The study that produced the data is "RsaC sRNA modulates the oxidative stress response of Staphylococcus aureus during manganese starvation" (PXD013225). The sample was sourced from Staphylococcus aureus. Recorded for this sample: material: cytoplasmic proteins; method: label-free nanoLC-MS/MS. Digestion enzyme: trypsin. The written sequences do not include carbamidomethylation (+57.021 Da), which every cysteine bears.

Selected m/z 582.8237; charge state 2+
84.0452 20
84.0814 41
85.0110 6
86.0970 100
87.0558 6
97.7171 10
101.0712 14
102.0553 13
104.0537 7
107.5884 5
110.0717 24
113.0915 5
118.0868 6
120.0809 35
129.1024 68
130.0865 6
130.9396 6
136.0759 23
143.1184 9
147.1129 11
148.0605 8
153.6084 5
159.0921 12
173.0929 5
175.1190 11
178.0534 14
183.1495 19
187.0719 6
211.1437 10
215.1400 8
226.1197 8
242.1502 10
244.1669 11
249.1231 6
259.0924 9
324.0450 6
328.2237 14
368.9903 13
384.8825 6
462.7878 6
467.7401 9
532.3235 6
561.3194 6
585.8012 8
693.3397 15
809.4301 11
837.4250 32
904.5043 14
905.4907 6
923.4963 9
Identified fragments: 118.0868 (y1 +V); 328.2237 (y3 +PL); 923.4963 (y7); 242.1502 (b3 +GAI); 561.3194 (b5 +YR); 837.4250 (b7 +FE); 467.7401 (b8 2+ +P); 905.4907 (y7-H2O); 101.0712 (a2); 809.4301 (a7); 84.0452 (immonium E-H2O); 86.0970 (immonium L/I); 102.0553 (immonium E); 120.0809 (immonium F); 136.0759 (immonium Y)
Possible peptides: {"GAIYRFEPLV": "fairly high"}
Elemental formula: C56H85N13O14 | Calculated mass: 1163.6339 Da | Precursor mass error: -0.9 ppm | Intensity explained: 43% | Bonds covered: 5 of 9 | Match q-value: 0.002 | Observed mass: 1163.633 Da | Residues the ladder does not order: G1-I3, Y4-R5, F6-E7